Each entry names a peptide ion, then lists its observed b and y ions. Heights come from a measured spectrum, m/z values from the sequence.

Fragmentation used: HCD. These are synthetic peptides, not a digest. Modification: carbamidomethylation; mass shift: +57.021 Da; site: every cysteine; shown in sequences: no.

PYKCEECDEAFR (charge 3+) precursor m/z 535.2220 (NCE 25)
175.119 / 118 = y1, 261.123 / 127 = b2, 261.637 / 8 = y4++, 275.128 / 17 = b4++, 319.151 / 13 = y5++, 322.187 / 141 = y2, 339.649 / 69 = b5++, 389.218 / 39 = b3, 393.224 / 388 = y3, 399.166 / 173 = y6++
404.171 / 242 = b6++, 463.687 / 22 = y7++, 484.186 / 282 = b7++, 522.267 / 424 = y4, 528.209 / 7 = y8++, 541.700 / 470 = b8++, 549.249 / 30 = b4, 606.221 / 116 = b9++, 608.224 / 71 = y9++, 637.294 / 540 = y5
641.739 / 63 = b10++, 672.271 / 728 = y10++, 678.292 / 43 = b5, 715.274 / 14 = b11++, 753.803 / 1000 = y11++, 797.325 / 361 = y6, 807.334 / 62 = b6, 926.367 / 77 = y7, 967.365 / 14 = b7, 1055.410 / 32 = y8
1082.392 / 9 = b8, 1211.434 / 3 = b9, 1215.441 / 85 = y9, 1282.471 / 3 = b10

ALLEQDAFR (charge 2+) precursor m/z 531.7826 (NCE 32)
175.119 / 103 = y1, 185.128 / 592 = b2, 298.213 / 112 = b3, 318.659 / 27 = y5++, 322.187 / 79 = y2, 383.180 / 11 = y6++, 393.224 / 239 = y3, 427.255 / 20 = b4, 439.722 / 71 = y7++, 496.264 / 15 = y8++
508.251 / 237 = y4, 555.314 / 3 = b5, 636.310 / 690 = y5, 765.353 / 1000 = y6, 878.437 / 979 = y7, 991.521 / 15 = y8

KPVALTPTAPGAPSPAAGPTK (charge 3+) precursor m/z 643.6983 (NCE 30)
147.113 / 88 = y1, 226.155 / 21 = b2, 248.160 / 10 = y2, 321.184 / 132 = y7++, 325.223 / 14 = b3, 345.213 / 34 = y3, 396.261 / 39 = b4, 402.235 / 91 = y4, 404.750 / 13 = b8++, 413.227 / 321 = y9++
440.269 / 52 = b9++, 448.745 / 66 = y10++, 473.272 / 57 = y5, 477.256 / 16 = y11++, 488.795 / 17 = b10++, 509.345 / 57 = b5, 517.306 / 95 = b11++, 525.783 / 683 = y12++, 544.309 / 38 = y6, 552.824 / 36 = b12++
561.301 / 53 = y13++, 610.392 / 205 = b6, 641.362 / 338 = y7, 728.394 / 117 = y8, 808.493 / 90 = b8, 825.446 / 1000 = y9, 879.530 / 532 = b9, 896.484 / 62 = y10, 953.505 / 176 = y11, 1033.604 / 55 = b11
1050.558 / 271 = y12, 1104.641 / 136 = b12

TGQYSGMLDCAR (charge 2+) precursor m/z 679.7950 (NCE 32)
159.076 / 188 = b2, 175.119 / 189 = y1, 246.156 / 42 = y2, 287.135 / 497 = b3, 406.187 / 303 = y3, 450.198 / 60 = b4, 521.214 / 216 = y4, 537.230 / 24 = b5, 634.298 / 297 = y5, 765.338 / 159 = y6
822.360 / 658 = y7, 909.392 / 1000 = y8, 1072.455 / 725 = y9, 1200.514 / 28 = y10

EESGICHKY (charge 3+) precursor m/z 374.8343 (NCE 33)
182.081 / 247 = y1, 304.136 / 220 = y4++, 310.176 / 502 = y2, 360.679 / 237 = y5++, 389.189 / 528 = y6++, 432.705 / 428 = y7++, 447.235 / 434 = y3, 607.266 / 1000 = y4, 720.350 / 90 = y5, 777.371 / 157 = y6
864.403 / 25 = y7

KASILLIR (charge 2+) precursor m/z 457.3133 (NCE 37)
175.119 / 338 = y1, 200.139 / 80 = b2, 287.171 / 19 = b3, 288.203 / 65 = y2, 400.255 / 9 = b4, 401.287 / 133 = y3, 513.340 / 12 = b5, 514.371 / 302 = y4, 626.424 / 12 = b6, 627.455 / 164 = y5
714.487 / 911 = y6, 785.524 / 1000 = y7